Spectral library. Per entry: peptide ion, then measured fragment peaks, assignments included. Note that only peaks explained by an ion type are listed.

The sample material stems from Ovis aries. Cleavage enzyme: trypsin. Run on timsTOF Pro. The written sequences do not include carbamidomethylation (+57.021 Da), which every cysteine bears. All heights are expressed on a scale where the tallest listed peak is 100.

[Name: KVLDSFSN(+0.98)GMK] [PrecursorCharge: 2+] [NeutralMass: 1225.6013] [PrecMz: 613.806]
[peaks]
323.244 7.64 b3-H2O
335.172 25.78 y3
341.254 9.78 b3
450.199 13.60 y4
456.281 5.25 b4
519.219 5.49 y5-H2O
537.239 27.69 y5
604.801 18.14 parent-H2O++
605.295 31.03 parent-NH3++
684.311 5.49 y6
771.345 30.79 y7
777.403 14.79 b7
886.365 12.65 y8
999.441 100.00 y9
1080.516 7.87 b10
END
Probability: 98%

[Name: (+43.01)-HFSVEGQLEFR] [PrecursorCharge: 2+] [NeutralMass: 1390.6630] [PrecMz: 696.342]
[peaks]
305.157 12.29 y2-NH3
322.190 8.12 y2
328.142 26.24 b2
387.175 10.42 a3
415.173 46.03 b3
451.229 27.50 y3
496.231 20.00 b4-H2O
687.330 20.00 parent-H2O++
687.829 64.78 parent-NH3++
692.375 18.75 y5
749.401 59.79 y6
878.437 73.11 y7
977.505 34.57 y8
1064.544 100.00 y9
1211.603 83.49 y10
END
Probability: 90%